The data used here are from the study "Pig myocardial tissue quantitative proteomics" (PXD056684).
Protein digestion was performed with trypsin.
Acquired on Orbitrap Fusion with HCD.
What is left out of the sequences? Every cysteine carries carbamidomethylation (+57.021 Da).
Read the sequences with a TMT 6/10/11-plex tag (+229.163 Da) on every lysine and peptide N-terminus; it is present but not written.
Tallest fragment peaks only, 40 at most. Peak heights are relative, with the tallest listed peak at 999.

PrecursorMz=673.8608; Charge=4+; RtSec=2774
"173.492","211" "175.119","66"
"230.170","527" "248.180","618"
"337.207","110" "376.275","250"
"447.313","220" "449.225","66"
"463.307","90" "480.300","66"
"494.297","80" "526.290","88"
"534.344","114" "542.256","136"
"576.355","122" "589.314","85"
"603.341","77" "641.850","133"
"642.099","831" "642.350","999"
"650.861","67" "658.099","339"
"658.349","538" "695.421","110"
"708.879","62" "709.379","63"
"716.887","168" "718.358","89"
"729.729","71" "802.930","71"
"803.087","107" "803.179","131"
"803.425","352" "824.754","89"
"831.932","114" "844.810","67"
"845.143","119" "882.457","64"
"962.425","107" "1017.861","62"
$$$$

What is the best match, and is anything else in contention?
STGNEEDLKTETQQPEAK
Probability: 0.99

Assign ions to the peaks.
y_1 376.28, y_2 447.31, y_3 576.36, y_4^2 337.21, b_4 589.31, b_5 718.36, b_7 962.43, b_9^2 716.89, b_11^2 831.93, b_12^2 882.46, cleaved tag 230.17

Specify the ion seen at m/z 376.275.
The m/z 376.275 peak is y_1, meaning the last residue (K), charge 1+.

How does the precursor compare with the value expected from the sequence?
Calculated m/z: 673.8616; error: -1.1 ppm.